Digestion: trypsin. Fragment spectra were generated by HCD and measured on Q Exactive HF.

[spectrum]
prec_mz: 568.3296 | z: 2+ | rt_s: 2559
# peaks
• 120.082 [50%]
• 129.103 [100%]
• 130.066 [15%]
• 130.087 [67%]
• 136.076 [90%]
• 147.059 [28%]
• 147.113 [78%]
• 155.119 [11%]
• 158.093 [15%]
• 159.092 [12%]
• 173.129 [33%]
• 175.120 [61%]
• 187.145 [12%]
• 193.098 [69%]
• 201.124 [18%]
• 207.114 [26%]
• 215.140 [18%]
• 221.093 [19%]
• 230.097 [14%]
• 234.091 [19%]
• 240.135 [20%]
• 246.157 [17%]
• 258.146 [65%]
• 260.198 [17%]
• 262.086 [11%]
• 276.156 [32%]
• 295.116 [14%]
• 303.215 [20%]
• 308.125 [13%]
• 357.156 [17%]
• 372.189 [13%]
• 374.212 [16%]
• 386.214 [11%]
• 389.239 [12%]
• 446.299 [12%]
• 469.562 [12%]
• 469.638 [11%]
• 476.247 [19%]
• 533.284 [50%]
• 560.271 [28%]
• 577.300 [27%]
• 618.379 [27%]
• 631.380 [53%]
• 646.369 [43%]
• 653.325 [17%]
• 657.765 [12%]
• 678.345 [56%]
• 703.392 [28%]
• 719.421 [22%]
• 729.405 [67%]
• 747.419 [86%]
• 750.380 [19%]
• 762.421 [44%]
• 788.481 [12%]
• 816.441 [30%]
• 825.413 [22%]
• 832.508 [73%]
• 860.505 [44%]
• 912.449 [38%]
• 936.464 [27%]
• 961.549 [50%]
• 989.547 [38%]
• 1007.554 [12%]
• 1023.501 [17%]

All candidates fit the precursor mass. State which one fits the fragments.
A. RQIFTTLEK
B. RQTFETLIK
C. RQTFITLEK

Answer: C

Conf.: 0.99
Fragment matches: 129.103 (y1-H2O); 747.419 (b6); 147.113 (y1); 832.508 (a7); 729.405 (b6-H2O); 130.087 (y1-NH3); 258.146 (y2-H2O); 533.284 (b4); 961.549 (a8); 120.082 (imm(F)); 860.505 (b7); 646.369 (b5); 989.547 (b8); 276.156 (y2); 618.379 (a5); 719.421 (a6); 374.212 (b6^2+); 389.239 (y3); 386.214 (b3)